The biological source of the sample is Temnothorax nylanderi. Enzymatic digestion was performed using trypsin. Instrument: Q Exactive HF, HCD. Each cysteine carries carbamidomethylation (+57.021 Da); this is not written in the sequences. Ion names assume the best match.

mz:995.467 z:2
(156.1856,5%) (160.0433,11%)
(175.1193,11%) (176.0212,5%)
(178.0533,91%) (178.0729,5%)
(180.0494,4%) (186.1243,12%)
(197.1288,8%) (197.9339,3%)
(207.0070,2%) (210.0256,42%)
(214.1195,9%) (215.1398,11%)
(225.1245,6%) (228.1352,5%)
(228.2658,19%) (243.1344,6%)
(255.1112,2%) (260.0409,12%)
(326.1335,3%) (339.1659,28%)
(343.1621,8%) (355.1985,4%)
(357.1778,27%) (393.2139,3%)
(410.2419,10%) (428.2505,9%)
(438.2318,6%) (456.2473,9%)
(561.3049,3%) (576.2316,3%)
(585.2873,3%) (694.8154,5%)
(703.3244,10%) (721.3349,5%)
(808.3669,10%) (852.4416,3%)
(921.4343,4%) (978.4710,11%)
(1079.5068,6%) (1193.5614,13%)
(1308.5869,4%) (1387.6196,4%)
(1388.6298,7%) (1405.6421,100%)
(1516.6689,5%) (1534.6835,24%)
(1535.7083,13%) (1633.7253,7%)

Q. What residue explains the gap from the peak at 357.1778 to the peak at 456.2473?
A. The gap comes to 99.0695. The residue that fits is valine (V), residue mass 99.0684.

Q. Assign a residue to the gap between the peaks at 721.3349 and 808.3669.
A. Difference 87.0320, in line with serine (S) (residue mass 87.0320).

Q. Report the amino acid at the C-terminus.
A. Residue: arginine (R).

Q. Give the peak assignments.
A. 175.1193 y1 +R; 561.3049 y5; 721.3349 y6 +C; 808.3669 y7 +S; 978.4710 y9 +GL; 1079.5068 y10 +T; 1193.5614 y11 +N; 1308.5869 y12 +D; 1405.6421 y13 +P; 703.3244 y13++; 1534.6835 y14 +E; 243.1344 b2 +EI; 357.1778 b3 +N; 456.2473 b4 +V; 585.2873 b5 +E; 1516.6689 b14; 1387.6196 y13-H2O; 694.8154 y13-NH3++; 225.1245 b2-H2O; 339.1659 b3-H2O; 438.2318 b4-H2O; 215.1398 a2; 428.2505 a4; 186.1243 int NV-CO; 214.1195 int NV; 228.1352 int IN; 343.1621 int NVE; 1388.6298 y13-H2O iso1

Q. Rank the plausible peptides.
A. EINVEPDNTGLSCSLADR [99%]

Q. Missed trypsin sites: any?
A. No missed sites.

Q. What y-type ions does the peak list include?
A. y1, y5, y6, y7, y9, y10, y11, y12, y13 and y14.